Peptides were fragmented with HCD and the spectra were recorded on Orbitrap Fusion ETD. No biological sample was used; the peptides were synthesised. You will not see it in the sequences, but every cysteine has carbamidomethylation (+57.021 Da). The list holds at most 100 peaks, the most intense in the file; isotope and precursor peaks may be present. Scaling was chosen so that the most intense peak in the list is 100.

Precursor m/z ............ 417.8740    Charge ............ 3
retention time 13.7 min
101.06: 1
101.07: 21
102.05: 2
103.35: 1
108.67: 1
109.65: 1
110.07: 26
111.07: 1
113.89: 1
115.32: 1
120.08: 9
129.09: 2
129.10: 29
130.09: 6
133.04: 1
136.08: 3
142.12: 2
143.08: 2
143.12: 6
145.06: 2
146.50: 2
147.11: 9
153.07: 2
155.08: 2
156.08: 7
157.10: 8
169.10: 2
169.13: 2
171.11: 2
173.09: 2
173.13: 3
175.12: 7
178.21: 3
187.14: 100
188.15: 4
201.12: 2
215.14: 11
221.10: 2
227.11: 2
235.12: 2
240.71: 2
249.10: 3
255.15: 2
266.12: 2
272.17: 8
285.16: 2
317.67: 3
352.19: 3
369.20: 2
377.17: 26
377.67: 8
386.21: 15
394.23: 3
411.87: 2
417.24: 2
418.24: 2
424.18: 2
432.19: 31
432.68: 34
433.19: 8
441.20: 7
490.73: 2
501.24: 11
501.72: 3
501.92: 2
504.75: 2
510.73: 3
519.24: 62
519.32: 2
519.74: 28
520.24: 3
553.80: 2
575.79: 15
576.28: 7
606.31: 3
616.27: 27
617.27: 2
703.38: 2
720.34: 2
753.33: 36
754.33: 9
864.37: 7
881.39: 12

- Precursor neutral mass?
  With 1.00728 as the proton mass, (m/z − 1.00728) × 3 = 1250.600 Da.

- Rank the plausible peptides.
  TLGVQHDDNPR (confidence 0.99)

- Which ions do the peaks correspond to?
  y1 (175.12); y3 (386.21); y4 (501.24); y5 (616.27); y6 (753.33); y6²⁺ (377.17); y7 (881.39); y7²⁺ (441.20); y9²⁺ (519.24); y10²⁺ (575.79); b2 (215.14); b9²⁺ (490.73); y2-NH3 (255.15); y3-NH3 (369.20); y7-NH3 (864.37); y7-H2O²⁺ (432.19); y7-NH3²⁺ (432.68); y9-NH3²⁺ (510.73); a2 (187.14); prec-H2O³⁺ (411.87); GV-CO internal (129.10); LG-CO internal (143.12); GV internal (157.10); LG internal (171.11); QH internal (266.12); GVQ internal (285.16); immonium Q (101.07); immonium H (110.07); immonium H isotope (111.07); a2 isotope (188.15); y6²⁺ isotope (377.67); y7-NH3²⁺ isotope (433.19); y9²⁺ isotope (519.74); y9²⁺ 2nd isotope (520.24); y10²⁺ isotope (576.28); y5 isotope (617.27); y6 isotope (754.33)

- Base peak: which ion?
  The ion a2 accounts for m/z 187.14: the first 2 residues (TL), charge 1+, minus CO.

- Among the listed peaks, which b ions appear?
  b2 and b9.

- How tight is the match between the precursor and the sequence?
  A theoretical m/z of 417.8741 puts the error at -0.2 ppm.